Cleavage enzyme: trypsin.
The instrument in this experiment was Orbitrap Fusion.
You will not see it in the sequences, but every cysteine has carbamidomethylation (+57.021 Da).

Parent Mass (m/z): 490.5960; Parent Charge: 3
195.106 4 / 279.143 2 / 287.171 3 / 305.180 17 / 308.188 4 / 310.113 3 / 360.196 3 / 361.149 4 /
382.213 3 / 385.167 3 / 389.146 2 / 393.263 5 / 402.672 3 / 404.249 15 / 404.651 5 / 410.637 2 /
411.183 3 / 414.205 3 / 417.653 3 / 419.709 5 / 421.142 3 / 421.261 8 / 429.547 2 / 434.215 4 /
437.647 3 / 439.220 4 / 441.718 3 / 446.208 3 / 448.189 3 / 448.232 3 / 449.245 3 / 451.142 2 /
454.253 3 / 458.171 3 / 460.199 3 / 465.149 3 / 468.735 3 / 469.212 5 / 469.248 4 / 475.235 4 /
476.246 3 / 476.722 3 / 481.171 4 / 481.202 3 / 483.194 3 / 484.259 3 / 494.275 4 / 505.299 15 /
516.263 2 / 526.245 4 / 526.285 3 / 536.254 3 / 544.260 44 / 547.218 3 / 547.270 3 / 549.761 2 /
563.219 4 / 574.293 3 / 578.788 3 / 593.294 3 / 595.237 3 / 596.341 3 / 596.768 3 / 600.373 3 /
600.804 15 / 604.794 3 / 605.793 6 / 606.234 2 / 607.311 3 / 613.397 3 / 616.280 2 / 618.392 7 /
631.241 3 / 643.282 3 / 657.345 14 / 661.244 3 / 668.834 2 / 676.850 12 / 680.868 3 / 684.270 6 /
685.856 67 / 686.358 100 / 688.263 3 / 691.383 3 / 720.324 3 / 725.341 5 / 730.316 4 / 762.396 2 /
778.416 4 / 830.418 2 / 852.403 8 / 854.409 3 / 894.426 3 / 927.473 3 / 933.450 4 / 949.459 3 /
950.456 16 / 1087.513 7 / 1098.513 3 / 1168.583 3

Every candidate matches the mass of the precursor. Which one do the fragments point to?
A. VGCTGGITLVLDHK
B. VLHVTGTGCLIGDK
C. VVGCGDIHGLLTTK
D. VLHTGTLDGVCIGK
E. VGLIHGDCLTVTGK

E. Looking at matched b and y ions, we get 2 for A, 2 for B, 1 for C, 1 for D and 12 for E.

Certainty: 99%
Ion assignments: y3-18 at 287.171; y3 at 305.180; int HGD at 310.113; int DCL at 389.146; y4 at 404.249; y5 at 505.299; y10^2+ at 544.260; b11-18^2+ at 574.293; y6-18 at 600.373; y11^2+ at 600.804; y6 at 618.392; y12^2+ at 657.345; y13-18^2+ at 676.850; y13^2+ at 685.856; y13^2+ isotope at 686.358; y7 at 778.416; b8 at 852.403; y9-17 at 933.450; y9 at 950.456; y10 at 1087.513